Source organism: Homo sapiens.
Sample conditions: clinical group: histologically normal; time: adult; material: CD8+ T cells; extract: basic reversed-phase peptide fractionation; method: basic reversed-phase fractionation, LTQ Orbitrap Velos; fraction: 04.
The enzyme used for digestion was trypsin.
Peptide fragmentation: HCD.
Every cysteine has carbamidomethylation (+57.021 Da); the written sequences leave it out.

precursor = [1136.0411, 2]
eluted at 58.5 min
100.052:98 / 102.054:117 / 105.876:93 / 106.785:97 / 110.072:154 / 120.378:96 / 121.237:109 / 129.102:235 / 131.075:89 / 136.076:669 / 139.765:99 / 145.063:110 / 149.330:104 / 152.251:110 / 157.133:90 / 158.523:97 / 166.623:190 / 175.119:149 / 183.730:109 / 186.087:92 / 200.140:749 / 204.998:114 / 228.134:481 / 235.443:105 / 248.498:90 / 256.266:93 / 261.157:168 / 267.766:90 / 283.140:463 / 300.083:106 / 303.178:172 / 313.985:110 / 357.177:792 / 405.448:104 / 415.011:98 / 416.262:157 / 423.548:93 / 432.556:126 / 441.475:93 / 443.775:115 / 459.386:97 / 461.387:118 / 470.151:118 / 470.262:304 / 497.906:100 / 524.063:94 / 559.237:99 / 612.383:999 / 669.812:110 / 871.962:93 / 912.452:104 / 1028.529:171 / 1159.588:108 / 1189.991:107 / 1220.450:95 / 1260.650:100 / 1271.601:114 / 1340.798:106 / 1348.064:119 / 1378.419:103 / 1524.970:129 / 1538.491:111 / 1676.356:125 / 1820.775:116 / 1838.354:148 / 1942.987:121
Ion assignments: y5 at 612.383, b3 at 357.177, a2 at 200.140, b2 at 228.134, b4 at 470.262, y2 at 303.178, y3 at 416.262, y1 at 175.119, imm E at 102.054
Peptide call: NIELICQENEGENDPVLQR selected as M+1
How sure: tentative, 60%
Next best: NIELICQEN[Deamidated]EGENDPVLQR (doubtful, 15%); NIELICQENEGEN[Deamidated]DPVLQR (doubtful, 10%)
Observed mass: 2270.068 Da (M+1 peak)